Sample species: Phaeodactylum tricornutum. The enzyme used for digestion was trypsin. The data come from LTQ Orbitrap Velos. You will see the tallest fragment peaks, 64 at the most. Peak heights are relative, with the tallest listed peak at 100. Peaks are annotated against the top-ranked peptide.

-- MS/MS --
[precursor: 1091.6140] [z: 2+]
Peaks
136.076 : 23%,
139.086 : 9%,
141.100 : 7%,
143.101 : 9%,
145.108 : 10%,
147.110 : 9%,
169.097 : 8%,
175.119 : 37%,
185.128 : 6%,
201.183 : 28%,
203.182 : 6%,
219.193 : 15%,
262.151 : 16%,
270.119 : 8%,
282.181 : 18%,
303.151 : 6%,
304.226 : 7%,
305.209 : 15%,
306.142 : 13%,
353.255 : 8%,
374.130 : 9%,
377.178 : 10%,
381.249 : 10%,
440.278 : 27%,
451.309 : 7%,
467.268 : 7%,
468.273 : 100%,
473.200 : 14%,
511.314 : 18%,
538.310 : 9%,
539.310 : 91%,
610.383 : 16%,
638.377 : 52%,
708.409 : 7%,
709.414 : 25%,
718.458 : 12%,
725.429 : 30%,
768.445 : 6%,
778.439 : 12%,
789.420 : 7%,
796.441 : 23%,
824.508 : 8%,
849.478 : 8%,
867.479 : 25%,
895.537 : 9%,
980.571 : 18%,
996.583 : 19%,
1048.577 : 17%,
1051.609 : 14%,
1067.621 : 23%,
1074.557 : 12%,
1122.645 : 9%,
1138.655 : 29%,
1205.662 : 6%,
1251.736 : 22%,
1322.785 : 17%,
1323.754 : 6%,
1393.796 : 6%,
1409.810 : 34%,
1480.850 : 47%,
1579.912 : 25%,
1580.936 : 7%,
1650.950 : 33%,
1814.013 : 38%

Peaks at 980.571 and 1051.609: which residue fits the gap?
Observed difference: 71.038. Matching residue: alanine (A). Residue mass: 71.037.

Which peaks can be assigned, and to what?
136.076 imm. Y | 141.100 internal-PA-CO | 169.097 internal-PA | 175.119 y(1) | 185.128 internal-AL | 262.151 y(2) | 282.181 internal-PAL | 305.209 intact tag | 381.249 internal-VPAL | 440.278 a(1) | 468.273 b(1) | 511.314 a(2) | 539.310 b(2) | 610.383 a(3) | 638.377 b(3) | 709.414 b(4) | 725.429 y(7)-CH4SO | 778.439 b(5)-H2O | 789.420 y(7) | 796.441 b(5) | 849.478 b(6)-H2O | 867.479 b(6) | 895.537 y(9)-CH4SO | 980.571 b(7) | 996.583 y(10)-CH4SO | 1051.609 b(8) | 1067.621 y(11)-CH4SO | 1122.645 b(9) | 1138.655 y(12)-CH4SO | 1205.662 b(10)-H2O | 1251.736 y(13)-CH4SO | 1393.796 b(12) | 1409.810 y(15)-CH4SO | 1579.912 y(17)-CH4SO | 1650.950 y(18)-CH4SO

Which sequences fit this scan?
[iTRAQ8plex]-YAVASALAATAVPALVM[Oxidation]SR
ID confidence: confident
Other candidates: none

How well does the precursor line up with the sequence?
The mass error is 0.0 ppm, as the calculated m/z is 1091.6140.